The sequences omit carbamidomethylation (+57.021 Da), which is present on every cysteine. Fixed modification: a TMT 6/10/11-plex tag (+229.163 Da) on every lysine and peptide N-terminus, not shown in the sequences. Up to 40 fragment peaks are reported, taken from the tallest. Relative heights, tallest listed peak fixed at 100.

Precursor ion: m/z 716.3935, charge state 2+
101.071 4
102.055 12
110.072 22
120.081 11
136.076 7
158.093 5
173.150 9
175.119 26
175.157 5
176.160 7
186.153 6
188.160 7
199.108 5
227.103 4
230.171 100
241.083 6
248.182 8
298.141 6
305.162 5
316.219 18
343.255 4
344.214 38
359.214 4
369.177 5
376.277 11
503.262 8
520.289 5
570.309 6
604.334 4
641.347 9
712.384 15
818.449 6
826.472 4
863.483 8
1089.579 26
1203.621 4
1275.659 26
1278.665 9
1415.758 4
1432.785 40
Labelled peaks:
102.06 → imm. E
120.08 → imm. F
158.09 → y1-NH3
175.12 → y1
230.17 → whole tag
298.14 → int. PEA
305.16 → y2-NH3
316.22 → a1
344.21 → b1
369.18 → int. PEAA
503.26 → y4-NH3
520.29 → y4
570.31 → b3
641.35 → b4
712.38 → b5
Rank 1: NPEAALSPTFR
Confidence: almost certain, 99%
Alternatives: none
Mods: only the fixed ones
Order taken from the database: P2-E3, L6-S7, P8-F10

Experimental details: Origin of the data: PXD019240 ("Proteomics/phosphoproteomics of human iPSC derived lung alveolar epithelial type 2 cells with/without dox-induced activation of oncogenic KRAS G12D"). Sample species: Homo sapiens. Sample conditions: strain: iPSC line with NKX2-1 GFP and SFTPC tdTomato reporters; material: iPSC-derived alveolar epithelial type 2 cells; genotype: doxycycline-inducible KRAS G12D in AAVS1; extract: whole proteome; tmt mix: doxycycline vs vehicle. Proteins were digested with trypsin. The spectra were recorded on Q Exactive HF-X. Fragment m/z values are singly charged equivalents where a charge could be assigned, and as recorded otherwise.